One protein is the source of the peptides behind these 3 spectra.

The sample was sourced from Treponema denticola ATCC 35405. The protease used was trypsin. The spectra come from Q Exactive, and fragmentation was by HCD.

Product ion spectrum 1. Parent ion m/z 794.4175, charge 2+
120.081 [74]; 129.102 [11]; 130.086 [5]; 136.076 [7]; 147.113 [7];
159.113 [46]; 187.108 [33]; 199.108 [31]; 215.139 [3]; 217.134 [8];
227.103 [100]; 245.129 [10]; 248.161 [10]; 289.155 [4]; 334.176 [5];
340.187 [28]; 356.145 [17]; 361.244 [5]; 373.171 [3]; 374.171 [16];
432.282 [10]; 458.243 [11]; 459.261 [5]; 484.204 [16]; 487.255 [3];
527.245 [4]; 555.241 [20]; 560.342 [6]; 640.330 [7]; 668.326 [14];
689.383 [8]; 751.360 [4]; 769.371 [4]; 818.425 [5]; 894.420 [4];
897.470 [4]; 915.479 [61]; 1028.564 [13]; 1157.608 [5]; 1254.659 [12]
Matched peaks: 147.11 [y1+ +K], 248.16 [y2+ +T], 361.24 [y3+ +L], 432.28 [y4+ +A], 560.34 [y5+ +Q], 689.38 [y6+ +E], 818.43 [y7+ +E], 915.48 [y8+ +P], 458.24 [y8++], 1028.56 [y9+ +L], 1157.61 [y10+ +E], 1254.66 [y11+ +P], 187.11 [b2+ +SV], 334.18 [b3+ +F], 129.10 [y1-H2O+], 130.09 [y1-NH3+], 897.47 [y8-H2O+], 159.11 [a2+], 199.11 [int PE-CO], 215.14 [int LT], 217.13 [int FP-CO], 227.10 [int PE], 245.13 [int FP], 340.19 [int PEL], 356.15 [int PEE], 374.17 [int FPE], 484.20 [int PEEQ], 487.26 [int FPEL], 555.24 [int PEEQA], 668.33 [int PEEQAL], 120.08 [Imm-F]
Proposed peptides:
  SVFPELPEEQALTK - 99%

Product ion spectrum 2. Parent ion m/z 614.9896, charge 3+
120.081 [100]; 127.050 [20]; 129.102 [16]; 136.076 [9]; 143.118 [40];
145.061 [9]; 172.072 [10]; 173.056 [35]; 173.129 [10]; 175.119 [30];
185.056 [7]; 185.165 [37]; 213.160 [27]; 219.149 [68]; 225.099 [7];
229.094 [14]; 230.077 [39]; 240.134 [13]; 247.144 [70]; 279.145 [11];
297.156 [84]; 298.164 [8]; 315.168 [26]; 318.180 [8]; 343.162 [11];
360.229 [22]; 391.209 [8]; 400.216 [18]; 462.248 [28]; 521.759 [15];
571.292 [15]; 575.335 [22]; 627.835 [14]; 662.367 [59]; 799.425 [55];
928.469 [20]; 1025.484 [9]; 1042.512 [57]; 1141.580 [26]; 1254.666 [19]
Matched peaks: 175.12 [y1+ +R], 462.25 [y4+ +GMV], 575.34 [y5+ +I], 662.37 [y6+ +S], 799.43 [y7+ +H], 400.22 [y7++], 928.47 [y8+ +E], 1042.51 [y9+ +N], 521.76 [y9++], 1141.58 [y10+ +V], 571.29 [y10++], 1254.67 [y11+ +L], 627.84 [y11++], 173.06 [b2+ +GD], 230.08 [b3+ +G], 343.16 [b4+ +I], 391.21 [y7-H2O++], 1025.48 [y9-NH3+], 145.06 [a2+], 315.17 [a4+], 185.17 [int VL-CO], 213.16 [int VL], 219.15 [int FV-CO], 225.10 [int HS], 247.14 [int FV], 318.18 [int GIF], 360.23 [int IFV], 120.08 [Imm-F]
Proposed peptides:
  GDGIFVLVNEHSIGMVR - 99%

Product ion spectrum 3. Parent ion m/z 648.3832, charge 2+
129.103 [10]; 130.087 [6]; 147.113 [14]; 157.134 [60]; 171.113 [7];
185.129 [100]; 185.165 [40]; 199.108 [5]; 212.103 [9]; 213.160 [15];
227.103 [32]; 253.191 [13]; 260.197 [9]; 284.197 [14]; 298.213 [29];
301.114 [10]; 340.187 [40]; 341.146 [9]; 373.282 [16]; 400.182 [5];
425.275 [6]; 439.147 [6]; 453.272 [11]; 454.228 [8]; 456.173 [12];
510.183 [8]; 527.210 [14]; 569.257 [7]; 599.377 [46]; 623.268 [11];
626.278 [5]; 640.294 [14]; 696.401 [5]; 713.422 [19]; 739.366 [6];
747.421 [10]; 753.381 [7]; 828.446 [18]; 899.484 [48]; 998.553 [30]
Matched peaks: 147.11 [y1+ +K], 260.20 [y2+ +L], 373.28 [y3+ +L], 599.38 [y5+ +PE], 713.42 [y6+ +N], 828.45 [y7+ +D], 899.48 [y8+ +A], 998.55 [y9+ +V], 185.13 [b2+ +LA], 298.21 [b3+ +I], 129.10 [y1-H2O+], 130.09 [y1-NH3+], 696.40 [y6-NH3+], 157.13 [a2+], 171.11 [int VA], 185.17 [int IV-CO], 199.11 [int PE-CO], 212.10 [int NP], 213.16 [int IV], 227.10 [int PE], 284.20 [int AIV], 301.11 [int ADN], 340.19 [int PEL], 341.15 [int NPE], 400.18 [int VADN], 453.27 [int PELL], 454.23 [int NPEL], 456.17 [int DNPE]
Proposed peptides:
  LAIVADNPELLK - 99%

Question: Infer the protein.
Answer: Aminopeptidase (TDE_2337, Q73K83).

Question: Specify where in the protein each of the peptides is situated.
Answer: GDGIFVLVNEHSIGMVR (24-40), LAIVADNPELLK (98-109), SVFPELPEEQALTK (154-167).

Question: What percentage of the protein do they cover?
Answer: Of 409 residues, they cover 43 (11%).